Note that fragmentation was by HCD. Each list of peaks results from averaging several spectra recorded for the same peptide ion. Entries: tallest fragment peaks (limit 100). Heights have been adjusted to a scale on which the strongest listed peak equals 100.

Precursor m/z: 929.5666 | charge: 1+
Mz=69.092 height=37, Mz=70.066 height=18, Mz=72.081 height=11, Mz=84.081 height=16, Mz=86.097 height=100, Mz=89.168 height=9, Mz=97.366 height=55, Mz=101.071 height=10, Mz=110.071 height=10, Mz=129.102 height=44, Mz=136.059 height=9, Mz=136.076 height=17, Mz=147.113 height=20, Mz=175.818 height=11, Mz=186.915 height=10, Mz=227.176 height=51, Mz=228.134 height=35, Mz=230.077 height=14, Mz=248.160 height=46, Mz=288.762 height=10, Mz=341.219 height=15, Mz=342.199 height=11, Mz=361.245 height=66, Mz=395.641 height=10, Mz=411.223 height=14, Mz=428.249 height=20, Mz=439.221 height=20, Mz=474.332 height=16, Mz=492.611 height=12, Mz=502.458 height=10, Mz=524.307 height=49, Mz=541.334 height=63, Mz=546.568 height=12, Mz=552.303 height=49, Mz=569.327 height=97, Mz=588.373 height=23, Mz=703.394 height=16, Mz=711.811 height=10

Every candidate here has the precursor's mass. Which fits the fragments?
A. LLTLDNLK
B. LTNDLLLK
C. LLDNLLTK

Chosen: C (LLDNLLTK). Matched b and y fragment ions: 3 for A, 1 for B and 9 for C.

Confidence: confident, 99%
Matched peaks: imm K-NH3 at 84.081, imm L/I at 86.097, y1-H2O at 129.102, y1 at 147.113, b2 at 227.176, int NL at 228.134, int DN at 230.077, y2 at 248.160, int NLL at 341.219, b3 at 342.199, y3 at 361.245, b4-NH3 at 439.221, y4 at 474.332, a5 at 541.334, b5-NH3 at 552.303, b5 at 569.327, y5 at 588.373, y6 at 703.394